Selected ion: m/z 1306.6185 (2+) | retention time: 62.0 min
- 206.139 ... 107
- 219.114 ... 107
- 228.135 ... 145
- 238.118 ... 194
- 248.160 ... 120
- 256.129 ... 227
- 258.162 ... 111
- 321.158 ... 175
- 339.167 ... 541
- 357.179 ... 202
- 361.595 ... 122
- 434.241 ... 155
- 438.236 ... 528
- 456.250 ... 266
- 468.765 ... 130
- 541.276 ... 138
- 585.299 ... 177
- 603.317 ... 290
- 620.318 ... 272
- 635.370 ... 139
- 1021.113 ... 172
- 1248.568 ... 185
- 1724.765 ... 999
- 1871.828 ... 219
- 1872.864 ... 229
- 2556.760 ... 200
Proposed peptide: VWPGTTVFPDYTSPNC(cam)AVWWTK
Confidence: highly likely
PTMs: carbamidomethylation on C16; Elemental formula: C124H170N28O33S; Theoretical neutral mass: 2611.2206 Da; Precursor mass error: +0.7 ppm; Intensity explained: 46%; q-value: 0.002; Source protein: Sucrase-isomaltase, intestinal (Mgam, A0A571BF69); Protein positions: 465-486; Precursor neutral mass: 2611.222 Da
Assignments: 248.16 (y2), 434.24 (y3), 620.32 (y4), 1248.57 (y10), 1724.77 (y14), 1871.83 (y15), 541.28 (b5), 258.16 (a2), 238.12 (internal PGT-H2O), 256.13 (internal PGT), 357.18 (internal PGTT)

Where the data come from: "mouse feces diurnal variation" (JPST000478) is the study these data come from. Taxonomy: Mus musculus. Experimental condition: material: feces. Cleavage enzyme: trypsin. The spectra were recorded on Q Exactive.